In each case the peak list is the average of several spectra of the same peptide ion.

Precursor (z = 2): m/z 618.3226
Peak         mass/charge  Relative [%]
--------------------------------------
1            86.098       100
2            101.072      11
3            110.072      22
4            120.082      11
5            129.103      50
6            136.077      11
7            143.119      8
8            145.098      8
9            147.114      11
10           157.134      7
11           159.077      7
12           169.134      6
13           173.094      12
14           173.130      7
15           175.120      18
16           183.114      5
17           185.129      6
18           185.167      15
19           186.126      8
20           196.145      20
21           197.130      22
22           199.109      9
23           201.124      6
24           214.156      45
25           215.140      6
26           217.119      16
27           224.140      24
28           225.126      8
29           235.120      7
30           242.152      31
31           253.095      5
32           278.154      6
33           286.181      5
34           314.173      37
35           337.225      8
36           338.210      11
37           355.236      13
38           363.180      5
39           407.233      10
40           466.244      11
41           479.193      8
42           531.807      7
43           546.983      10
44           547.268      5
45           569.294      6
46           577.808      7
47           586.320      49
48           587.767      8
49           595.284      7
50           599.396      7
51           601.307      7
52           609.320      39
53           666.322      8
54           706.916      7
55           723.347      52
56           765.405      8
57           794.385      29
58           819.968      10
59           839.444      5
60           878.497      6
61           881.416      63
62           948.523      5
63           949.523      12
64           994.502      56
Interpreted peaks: 175.12 y1 +R, 466.24 y3 +YQ, 595.28 y4 +E, 666.32 y5 +A, 723.35 y6 +G, 794.39 y7 +A, 881.42 y8 +S, 994.50 y9 +L, 242.15 b2 +QL, 355.24 b3 +L, 224.14 b2-H2O, 225.13 b2-NH3, 337.23 b3-H2O, 338.21 b3-NH3, 101.07 a1, 214.16 a2, 609.32 prec-H2O(2+), 159.08 internal SA, 173.13 internal LS-CO, 183.11 internal LS-H2O, 201.12 internal LS, 86.10 imm(L/I), 136.08 imm(Y)
Leading candidate: QLLSAGAEYQR
Match probability: 99%
Molecular formula: C53H86N16O18
Taxon: Escherichia coli
Stretches of unproven order: Q1-L2, Y9-Q10

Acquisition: Derived from Escherichia coli. Fragmentation used: HCD.